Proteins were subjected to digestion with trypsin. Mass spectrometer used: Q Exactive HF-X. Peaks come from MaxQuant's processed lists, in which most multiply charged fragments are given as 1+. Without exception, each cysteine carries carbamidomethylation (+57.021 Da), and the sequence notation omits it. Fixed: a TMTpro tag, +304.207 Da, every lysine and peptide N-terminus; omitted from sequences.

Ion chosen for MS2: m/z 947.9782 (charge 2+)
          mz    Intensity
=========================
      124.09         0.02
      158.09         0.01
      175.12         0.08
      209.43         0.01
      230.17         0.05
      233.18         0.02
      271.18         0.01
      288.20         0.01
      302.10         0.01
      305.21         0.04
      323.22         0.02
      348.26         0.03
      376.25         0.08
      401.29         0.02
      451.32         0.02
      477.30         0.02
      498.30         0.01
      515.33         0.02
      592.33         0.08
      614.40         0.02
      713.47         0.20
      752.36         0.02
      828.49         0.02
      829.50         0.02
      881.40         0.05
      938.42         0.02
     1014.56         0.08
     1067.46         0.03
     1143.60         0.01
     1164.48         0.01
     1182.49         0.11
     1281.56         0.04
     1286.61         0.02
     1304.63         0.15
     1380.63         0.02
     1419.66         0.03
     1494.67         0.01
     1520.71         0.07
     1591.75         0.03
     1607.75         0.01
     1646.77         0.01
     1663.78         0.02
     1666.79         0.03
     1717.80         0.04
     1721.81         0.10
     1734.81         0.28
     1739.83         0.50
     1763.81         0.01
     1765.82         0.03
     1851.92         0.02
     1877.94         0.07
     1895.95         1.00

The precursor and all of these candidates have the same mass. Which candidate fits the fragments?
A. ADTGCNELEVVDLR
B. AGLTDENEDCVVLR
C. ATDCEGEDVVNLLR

C. Matched b and y ions stand at 5 for A, 4 for B and 21 for C.

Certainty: firm
Assignments:
y6: 713.47
b8: 1182.49
b3: 592.33
b1: 376.25
y1: 175.12
y9: 1014.56
b5: 881.40
b9: 1281.56
tag ion: 305.21
a1: 348.26
b7: 1067.46
b2: 477.30
y7: 828.49
b10: 1380.63
b4: 752.36
y4: 515.33
y5: 614.40
y11-NH3: 1286.61
y3: 401.29
b6: 938.42
y4-NH3: 498.30
y10: 1143.60
y2: 288.20
b12: 1607.75
y2-NH3: 271.18
b11: 1494.67
b8-H2O: 1164.48
int GED: 302.10
y1-NH3: 158.09